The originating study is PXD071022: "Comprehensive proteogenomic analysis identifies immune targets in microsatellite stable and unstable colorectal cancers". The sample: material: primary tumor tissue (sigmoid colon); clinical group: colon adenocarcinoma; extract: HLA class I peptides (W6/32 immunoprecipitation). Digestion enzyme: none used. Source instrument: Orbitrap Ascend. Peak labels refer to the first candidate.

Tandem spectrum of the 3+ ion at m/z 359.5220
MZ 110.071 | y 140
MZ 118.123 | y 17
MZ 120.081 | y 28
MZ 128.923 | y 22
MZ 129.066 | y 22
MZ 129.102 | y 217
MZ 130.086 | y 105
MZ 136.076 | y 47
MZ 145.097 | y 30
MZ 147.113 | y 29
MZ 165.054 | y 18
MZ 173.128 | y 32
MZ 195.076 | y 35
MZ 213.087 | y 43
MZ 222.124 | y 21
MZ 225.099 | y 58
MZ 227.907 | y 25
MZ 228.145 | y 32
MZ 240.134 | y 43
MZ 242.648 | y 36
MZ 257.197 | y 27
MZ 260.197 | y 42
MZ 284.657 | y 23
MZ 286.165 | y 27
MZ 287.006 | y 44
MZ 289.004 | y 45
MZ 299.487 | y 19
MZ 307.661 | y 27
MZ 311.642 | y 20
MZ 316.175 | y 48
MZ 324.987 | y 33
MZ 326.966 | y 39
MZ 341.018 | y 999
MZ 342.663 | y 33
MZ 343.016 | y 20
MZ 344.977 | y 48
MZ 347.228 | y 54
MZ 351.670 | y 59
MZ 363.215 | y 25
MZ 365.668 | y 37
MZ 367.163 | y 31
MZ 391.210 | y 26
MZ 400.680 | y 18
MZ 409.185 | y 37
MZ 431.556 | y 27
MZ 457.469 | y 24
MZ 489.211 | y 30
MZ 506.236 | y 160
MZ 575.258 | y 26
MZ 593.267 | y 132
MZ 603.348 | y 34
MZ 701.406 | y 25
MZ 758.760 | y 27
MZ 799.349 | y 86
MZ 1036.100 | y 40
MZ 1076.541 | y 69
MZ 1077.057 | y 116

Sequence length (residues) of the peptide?
It contains 9 residues.

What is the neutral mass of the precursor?
That works out to 1075.544 Da: (m/z − 1.00728) × 3.

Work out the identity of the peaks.
147.113 is y1 | 260.197 is y2 | 347.228 is y3 | 242.648 is y4 2+ | 286.165 is y5 2+ | 228.145 is b2 | 391.210 is b3 | 506.236 is b4 | 593.267 is b5 | 365.668 is b6 2+ | 409.185 is b7 2+ | 129.102 is y1-H2O | 130.086 is y1-NH3 | 489.211 is b4-NH3 | 575.258 is b5-H2O | 799.349 is b7-H2O | 363.215 is a3 | 1076.541 is prec | 110.071 is immonium H | 136.076 is immonium Y

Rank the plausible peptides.
  RAYDSHSLK, 0.99

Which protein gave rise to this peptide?
ATP-dependent RNA helicase DDX18 (DDX18, Q9NVP1), residues 588 to 596.

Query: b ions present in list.
b2, b3, b4, b5, b6 and b7.

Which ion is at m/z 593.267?
m/z 593.267 is assigned as b5, that is, the first 5 residues (RAYDS), charge 1+.